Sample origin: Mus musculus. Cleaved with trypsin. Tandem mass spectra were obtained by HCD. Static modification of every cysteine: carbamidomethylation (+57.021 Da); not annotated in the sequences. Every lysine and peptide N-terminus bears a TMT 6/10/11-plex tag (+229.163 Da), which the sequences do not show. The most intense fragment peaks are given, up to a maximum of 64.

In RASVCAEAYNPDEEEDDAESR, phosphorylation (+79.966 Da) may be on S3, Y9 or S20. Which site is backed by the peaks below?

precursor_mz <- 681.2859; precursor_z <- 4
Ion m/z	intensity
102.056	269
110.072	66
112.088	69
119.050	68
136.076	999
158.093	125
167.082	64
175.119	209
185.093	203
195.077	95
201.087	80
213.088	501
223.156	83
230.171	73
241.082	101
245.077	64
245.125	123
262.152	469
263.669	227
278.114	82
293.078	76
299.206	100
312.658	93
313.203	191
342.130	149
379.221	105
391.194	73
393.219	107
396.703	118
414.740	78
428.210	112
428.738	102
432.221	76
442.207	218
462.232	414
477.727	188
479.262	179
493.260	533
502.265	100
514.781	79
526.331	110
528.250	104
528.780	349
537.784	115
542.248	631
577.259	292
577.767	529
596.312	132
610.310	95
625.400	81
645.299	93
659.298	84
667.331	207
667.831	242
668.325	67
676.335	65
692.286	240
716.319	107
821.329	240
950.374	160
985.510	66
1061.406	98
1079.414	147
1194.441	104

The modification lies on S3, hence RAS(ph)VCAEAYNPDEEEDDAESR. Modification at S3 explains b5++ at 442.207, b7++ at 542.248 and b8++ at 577.767; modification at Y9 does not. ion(s): y2 at 262.152, b7++ at 542.248 and b8++ at 577.767 | fits: S3 | does not fit: S20.

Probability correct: 99%
Annotation: 102.06 immonium E, 112.09 immonium R-NH3, 136.08 immonium Y, 158.09 y1-NH3, 175.12 y1, 185.09 internal PD-CO, 201.09 internal AE, 213.09 internal PD, 230.17 whole tag, 245.08 internal DE, 245.13 y2-NH3, 262.15 y2, 263.67 b3-H3PO4++, 278.11 internal YN, 312.66 b3++, 313.20 b4-H3PO4++, 342.13 internal PDE, 391.19 y3, 393.22 b5-H3PO4++, 428.74 b6-H3PO4++, 442.21 b5++, 462.23 y4, 477.73 b6++, 493.26 b7-H3PO4++, 526.33 b3-H3PO4, 528.78 b8-H3PO4++, 542.25 b7++, 577.26 y5, 577.77 b8++, 596.31 a3, 610.31 b9-H3PO4++, 625.40 b4-H3PO4, 659.30 b9++, 667.33 b10-H3PO4++, 667.83 b10-H3PO4++ iso1, 692.29 y6, 716.32 b10++, 821.33 y7, 950.37 y8, 985.51 b7-H3PO4, 1061.41 y9-H2O, 1079.41 y9, 1194.44 y10